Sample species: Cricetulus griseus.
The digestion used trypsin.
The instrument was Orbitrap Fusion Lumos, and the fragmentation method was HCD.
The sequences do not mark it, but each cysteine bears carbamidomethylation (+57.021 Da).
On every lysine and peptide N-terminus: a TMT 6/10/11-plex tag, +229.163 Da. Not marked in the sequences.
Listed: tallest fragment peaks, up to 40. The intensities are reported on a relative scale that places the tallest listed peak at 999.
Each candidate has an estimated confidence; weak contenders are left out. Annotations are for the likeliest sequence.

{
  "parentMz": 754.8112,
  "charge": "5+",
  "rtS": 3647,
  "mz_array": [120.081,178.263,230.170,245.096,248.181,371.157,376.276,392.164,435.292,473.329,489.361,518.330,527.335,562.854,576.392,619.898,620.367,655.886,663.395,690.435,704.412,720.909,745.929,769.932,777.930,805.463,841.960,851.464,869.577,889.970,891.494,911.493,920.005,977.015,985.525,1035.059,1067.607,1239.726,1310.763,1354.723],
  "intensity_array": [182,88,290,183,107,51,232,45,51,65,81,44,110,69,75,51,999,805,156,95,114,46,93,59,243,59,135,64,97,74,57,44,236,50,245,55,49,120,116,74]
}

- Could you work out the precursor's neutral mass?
  With 1.00728 as the proton mass, (m/z − 1.00728) × 5 = 3769.020 Da.

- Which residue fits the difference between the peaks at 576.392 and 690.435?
  Subtraction gives 114.043, which matches the residue mass of asparagine (N) (114.043).

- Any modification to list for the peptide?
  Yes. What should be reported: oxidation on M13.

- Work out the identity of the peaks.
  {"y1+ +K": 376.276, "y2+ +L": 489.361, "y3+ +S": 576.392, "y4+ +N": 690.435, "y5+ +D": 805.463, "y7++ +KY": 663.395, "y8++ +D": 720.909, "y10++ +NQ": 841.960, "y11++ +V": 891.494, "y12++ +G": 920.005, "y13++ +M": 985.525, "y14++ +V": 1035.059, "b6+": 869.577, "b6++": 435.292, "b8++ +PS": 527.335, "b9++ +A": 562.854, "b10+ +D": 1239.726, "b10++": 620.367, "b11+ +A": 1310.763, "b11++": 655.886, "b12++ +P": 704.412, "b13++ +M[+15.9949]": 777.930, "b14++ +F": 851.464, "y12-NH3++": 911.493, "y13-NH3++": 977.015, "b8-H2O++": 518.330, "int(PM[+15.9949])": 245.096, "int(PSAD)": 371.157, "int(PM[+15.9949]F)": 392.164, "F immonium": 120.081, "whole tag": 230.170}

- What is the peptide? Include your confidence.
  RVIISAPSADAPM[+15.9949]FVMGVNQDKYDNSLK
P(correct): 99%
Runners-up: none close

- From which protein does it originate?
  Glyceraldehyde-3-phosphate dehydrogenase (GAPDH, P17244), residues 116 to 143; it is shared, with other genes numbering 7.

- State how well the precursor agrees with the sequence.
  Calc. m/z 754.8103, error +1.2 ppm.